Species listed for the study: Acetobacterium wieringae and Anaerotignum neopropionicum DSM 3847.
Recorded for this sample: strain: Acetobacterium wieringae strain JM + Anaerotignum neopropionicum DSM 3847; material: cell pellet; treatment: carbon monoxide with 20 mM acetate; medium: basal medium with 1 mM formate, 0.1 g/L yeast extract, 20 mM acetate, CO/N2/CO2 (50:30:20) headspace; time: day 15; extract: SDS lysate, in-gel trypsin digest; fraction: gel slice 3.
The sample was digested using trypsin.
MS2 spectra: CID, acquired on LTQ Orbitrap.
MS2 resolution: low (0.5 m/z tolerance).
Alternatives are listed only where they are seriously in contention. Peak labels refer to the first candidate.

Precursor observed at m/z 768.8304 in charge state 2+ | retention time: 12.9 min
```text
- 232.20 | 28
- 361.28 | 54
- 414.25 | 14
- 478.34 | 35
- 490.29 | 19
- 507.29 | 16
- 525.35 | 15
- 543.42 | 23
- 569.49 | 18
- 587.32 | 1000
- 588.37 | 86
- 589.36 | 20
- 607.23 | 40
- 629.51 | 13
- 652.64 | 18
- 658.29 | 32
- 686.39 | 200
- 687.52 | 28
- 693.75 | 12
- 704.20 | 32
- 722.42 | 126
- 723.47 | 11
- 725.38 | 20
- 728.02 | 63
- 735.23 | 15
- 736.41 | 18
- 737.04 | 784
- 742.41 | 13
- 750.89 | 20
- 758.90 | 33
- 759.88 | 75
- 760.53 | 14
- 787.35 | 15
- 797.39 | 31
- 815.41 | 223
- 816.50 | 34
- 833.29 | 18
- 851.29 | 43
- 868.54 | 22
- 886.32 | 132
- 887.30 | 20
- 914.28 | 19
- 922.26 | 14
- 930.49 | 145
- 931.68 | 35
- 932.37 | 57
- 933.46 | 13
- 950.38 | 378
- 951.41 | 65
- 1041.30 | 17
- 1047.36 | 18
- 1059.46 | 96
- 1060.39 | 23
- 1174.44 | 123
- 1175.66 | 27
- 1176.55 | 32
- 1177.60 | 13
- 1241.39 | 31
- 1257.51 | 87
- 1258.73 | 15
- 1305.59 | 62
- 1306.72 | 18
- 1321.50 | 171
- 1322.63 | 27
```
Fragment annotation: y2 = 232.20 | y3 = 361.28 | b4 = 478.34 | y4 = 490.29 | y5 = 587.32 | y5 M+1 = 588.37 | b5 = 607.23 | y6 = 686.39 | y6 M+1 = 687.52 | b6-18 = 704.20 | b6 = 722.42 | b6 M+1 = 723.47 | y12^2 = 725.38 | p-18^2 = 759.88 | y7-18 = 797.39 | y7 = 815.41 | y7 M+1 = 816.50 | b7-18 = 833.29 | b7 = 851.29 | y8 = 930.49 | y8 M+1 = 931.68 | b8-18 = 932.37 | b8 = 950.38 | b8 M+1 = 951.41 | y9 = 1059.46 | y9 M+1 = 1060.39 | y10 = 1174.44 | b10 = 1176.55 | b10 M+1 = 1177.60 | b11 = 1305.59 | b11 M+1 = 1306.72 | y11 = 1321.50 | y11 M+1 = 1322.63
What it could be:
#1 SKM(ox)DEDEVPEEGR - almost certain
Mods: oxidation on M3 | Molecular formula: C60H97N17O28S | Monoisotopic mass: 1535.6410 Da | Share of listed intensity explained: 68% | Bond coverage: 11 of 12 | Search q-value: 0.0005 | Source protein: Capsid protein (CLNEO_07230, A0A136WGA8) | Species: Anaerotignum neopropionicum | Precursor neutral mass: 1535.646 Da